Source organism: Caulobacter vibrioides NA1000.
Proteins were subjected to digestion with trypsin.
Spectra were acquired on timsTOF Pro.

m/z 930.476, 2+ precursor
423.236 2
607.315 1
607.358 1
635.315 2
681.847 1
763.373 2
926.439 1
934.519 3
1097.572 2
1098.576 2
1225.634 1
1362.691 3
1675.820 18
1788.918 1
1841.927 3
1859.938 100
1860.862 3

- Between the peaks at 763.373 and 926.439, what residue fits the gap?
  gap=163.066; residue=tyrosine (Y); residue mass=163.063

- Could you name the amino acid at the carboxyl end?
  Arginine, i.e. R.

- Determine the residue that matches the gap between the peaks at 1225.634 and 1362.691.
  The interval measures 137.057 and matches histidine (H), residue mass 137.059.

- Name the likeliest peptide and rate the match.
  ALPSEHQYGNGVAIFTR, probability 99%

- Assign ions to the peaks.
  423.236 y3
607.358 y5
635.315 b6
681.847 y12^2
763.373 b7
926.439 b8
934.519 y9
1097.572 y10
1098.576 y10 isotope
1225.634 y11
1362.691 y12
1675.820 y15
1788.918 y16
1859.938 precursor

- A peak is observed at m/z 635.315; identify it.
  The ion observed at m/z 635.315 is b6. It represents the first 6 residues (ALPSEH), charge 1+.

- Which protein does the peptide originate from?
  methylmalonate-semialdehyde dehydrogenase (CoA acylating) (CCNA_02357, A0A0H3CA89), residues 402 to 418.